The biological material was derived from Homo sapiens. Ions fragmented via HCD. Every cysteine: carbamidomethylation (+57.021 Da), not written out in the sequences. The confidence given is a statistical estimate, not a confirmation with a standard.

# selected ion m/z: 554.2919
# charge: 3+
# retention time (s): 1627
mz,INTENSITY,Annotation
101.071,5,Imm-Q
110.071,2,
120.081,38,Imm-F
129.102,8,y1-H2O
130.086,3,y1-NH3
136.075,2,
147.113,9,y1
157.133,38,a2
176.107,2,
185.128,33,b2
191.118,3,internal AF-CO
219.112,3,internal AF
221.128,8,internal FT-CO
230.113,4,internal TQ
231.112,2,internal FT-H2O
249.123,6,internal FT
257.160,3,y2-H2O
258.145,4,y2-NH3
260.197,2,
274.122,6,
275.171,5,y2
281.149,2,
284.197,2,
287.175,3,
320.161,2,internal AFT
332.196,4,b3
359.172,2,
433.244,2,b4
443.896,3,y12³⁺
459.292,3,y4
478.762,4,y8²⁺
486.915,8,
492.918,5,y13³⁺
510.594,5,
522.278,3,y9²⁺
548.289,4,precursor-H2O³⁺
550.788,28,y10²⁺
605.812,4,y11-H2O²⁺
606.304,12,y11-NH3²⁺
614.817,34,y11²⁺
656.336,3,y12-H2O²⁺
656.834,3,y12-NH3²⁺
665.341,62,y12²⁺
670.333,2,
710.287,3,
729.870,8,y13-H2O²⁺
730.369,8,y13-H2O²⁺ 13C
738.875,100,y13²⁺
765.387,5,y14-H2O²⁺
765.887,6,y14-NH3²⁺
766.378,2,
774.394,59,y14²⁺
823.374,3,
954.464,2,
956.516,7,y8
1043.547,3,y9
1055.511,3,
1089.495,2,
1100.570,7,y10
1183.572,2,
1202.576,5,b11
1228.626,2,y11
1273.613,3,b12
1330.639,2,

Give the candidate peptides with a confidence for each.
LAFTQGSPERDALQK
Probability correct: 99%
Also possible: none found